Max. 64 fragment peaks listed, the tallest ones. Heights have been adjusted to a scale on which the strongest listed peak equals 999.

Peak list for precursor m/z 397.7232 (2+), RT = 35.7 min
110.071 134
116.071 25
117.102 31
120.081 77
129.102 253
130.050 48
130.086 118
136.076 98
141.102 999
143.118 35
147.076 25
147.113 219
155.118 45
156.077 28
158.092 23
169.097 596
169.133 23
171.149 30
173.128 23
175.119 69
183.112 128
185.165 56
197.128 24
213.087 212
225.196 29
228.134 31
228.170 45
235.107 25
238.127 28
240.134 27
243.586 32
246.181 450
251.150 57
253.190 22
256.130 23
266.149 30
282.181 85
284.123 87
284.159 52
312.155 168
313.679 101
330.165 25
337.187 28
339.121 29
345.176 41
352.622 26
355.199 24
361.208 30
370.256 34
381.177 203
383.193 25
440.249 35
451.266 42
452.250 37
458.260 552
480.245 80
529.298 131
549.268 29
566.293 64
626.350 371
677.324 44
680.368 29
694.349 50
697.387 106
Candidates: {"PAPAPDVK": "99%"}
Modifications: none; Precursor mass error: -2.0 ppm; Matched intensity: 74%; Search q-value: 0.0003; Source protein: Sodium/potassium/calcium exchanger 1 (SLC24A1, Q28139); Protein positions: 720-727; Organism: Bos taurus; Observed mass: 793.432 Da; Peptide ends: one end was not made by the enzyme
Annotated peaks: 147.113 y1; 246.181 y2; 361.208 y3; 458.260 y4; 529.298 y5; 626.350 y6; 313.679 y6²⁺; 697.387 y7; 169.097 b2; 266.149 b3; 337.187 b4; 549.268 b6; 129.102 y1-H2O; 130.086 y1-NH3; 228.170 y2-H2O; 440.249 y4-H2O; 141.102 a2; 213.087 internal-PD; 240.134 internal-APA; 284.123 internal-APD; 312.155 internal-PDV; 381.177 internal-PAPD; 383.193 internal-APDV; 480.245 internal-PAPDV

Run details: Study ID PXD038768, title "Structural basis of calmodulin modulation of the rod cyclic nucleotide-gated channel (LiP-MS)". The sample was prepared from Bos taurus. Cleavage enzyme: trypsin. Acquisition: HCD on Orbitrap Exploris 480.